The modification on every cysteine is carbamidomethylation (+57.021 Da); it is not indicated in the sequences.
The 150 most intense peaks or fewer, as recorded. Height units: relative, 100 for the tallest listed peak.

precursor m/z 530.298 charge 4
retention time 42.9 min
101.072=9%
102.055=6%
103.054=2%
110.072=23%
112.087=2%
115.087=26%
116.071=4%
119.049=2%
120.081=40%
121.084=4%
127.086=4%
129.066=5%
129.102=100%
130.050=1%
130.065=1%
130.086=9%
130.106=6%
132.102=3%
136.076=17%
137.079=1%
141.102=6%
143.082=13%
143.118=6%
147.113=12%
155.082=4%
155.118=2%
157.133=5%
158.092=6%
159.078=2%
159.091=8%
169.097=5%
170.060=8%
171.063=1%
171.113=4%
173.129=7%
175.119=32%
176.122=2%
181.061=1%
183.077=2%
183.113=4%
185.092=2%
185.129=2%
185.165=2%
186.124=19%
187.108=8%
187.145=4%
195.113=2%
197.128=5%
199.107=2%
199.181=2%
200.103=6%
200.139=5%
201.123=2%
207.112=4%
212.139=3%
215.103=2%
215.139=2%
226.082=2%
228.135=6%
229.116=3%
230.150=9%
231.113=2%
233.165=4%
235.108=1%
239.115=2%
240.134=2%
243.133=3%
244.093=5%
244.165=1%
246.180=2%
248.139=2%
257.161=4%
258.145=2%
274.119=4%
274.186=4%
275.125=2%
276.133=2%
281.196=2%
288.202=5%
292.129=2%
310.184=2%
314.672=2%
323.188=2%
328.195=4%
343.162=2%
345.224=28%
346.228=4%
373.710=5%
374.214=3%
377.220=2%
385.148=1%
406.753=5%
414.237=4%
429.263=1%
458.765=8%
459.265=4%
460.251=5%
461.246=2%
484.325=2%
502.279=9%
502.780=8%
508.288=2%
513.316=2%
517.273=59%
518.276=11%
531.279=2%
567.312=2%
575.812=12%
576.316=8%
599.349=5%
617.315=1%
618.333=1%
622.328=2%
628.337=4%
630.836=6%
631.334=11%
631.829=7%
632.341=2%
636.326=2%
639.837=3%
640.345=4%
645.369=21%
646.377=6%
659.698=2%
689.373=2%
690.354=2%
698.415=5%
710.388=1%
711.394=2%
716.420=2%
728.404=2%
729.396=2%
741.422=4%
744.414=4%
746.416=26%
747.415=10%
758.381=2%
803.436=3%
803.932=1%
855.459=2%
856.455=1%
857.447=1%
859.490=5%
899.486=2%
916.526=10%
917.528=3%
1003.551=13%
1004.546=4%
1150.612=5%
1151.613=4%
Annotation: 175.119 y(1) +R, 274.186 y(2) +V, 345.224 y(3) +A, 460.251 y(4) +D, 517.273 y(5) +G, 645.369 y(6) +K, 323.188 y(6)^2, 746.416 y(7) +T, 373.710 y(7)^2, 859.490 y(8) +L, 916.526 y(9) +G, 458.765 y(9)^2, 1003.551 y(10) +S, 502.279 y(10)^2, 1150.612 y(11) +F, 575.812 y(11)^2, 639.837 y(12)^2 +Q, 689.373 y(13)^2 +V, 803.436 y(15)^2 +LD, 143.082 b(2) +AA, 200.103 b(3) +G, 328.195 b(4) +K, 513.316 b(6) +GK, 257.161 b(6)^2, 741.422 b(8) +LD, 158.092 y(1)-NH3, 628.337 y(6)-NH3, 314.672 y(6)-NH3^2, 728.404 y(7)-H2O, 729.396 y(7)-NH3, 899.486 y(9)-NH3, 630.836 y(12)-H2O^2, 631.334 y(12)-NH3^2, 310.184 b(4)-H2O, 115.087 a(2), 129.066 int. AG, 143.118 int. GL-CO, 171.113 int. GL, 186.124 int. GK, 187.108 int. DV-CO, 187.145 int. LT-CO, 197.128 int. LT-H2O, 200.139 int. VQ-CO, 201.123 int. LD-CO, 207.112 int. FS-CO, 212.139 int. TK-H2O, 215.103 int. DV, 215.139 int. LT, 228.135 int. VQ, 229.116 int. LD, 230.150 int. TK, 235.108 int. FS, 240.134 int. SGL-H2O, 244.093 int. GDA, 248.139 int. QF-CO, 258.145 int. SGL, 274.119 int. FSG-H2O, 276.133 int. QF, 292.129 int. FSG, 343.162 int. DVQ, 101.072 immonium Q, 112.087 immonium R-NH3, 120.081 immonium F, 121.084 immonium F iso1, 176.122 y(1) iso1, 275.125 int. FSG-H2O iso1, 346.228 y(3) iso1, 374.214 y(7)^2 iso1, 459.265 y(9)^2 iso1, 502.780 y(10)^2 iso1, 518.276 y(5) iso1, 576.316 y(11)^2 iso1, 646.377 y(6) iso1, 747.415 y(7) iso1, 803.932 y(15)^2 iso1, 917.528 y(9) iso1, 1004.546 y(10) iso1, 1151.613 y(11) iso1
Candidate peptides:
* AAGKGKLDVQFSGLTKGDAVR | 99%
Modifications: none
Chemical formula: C92H156N28O29
Share of listed intensity explained: 62%
Cleavages seen: 17 of 20
Taxon: Homo sapiens
Order not shown by the fragments: G5-K6, L7-D8

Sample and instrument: In terms of species, the sample is from Homo sapiens. Protein cleavage by trypsin. Fragmentation was done with HCD.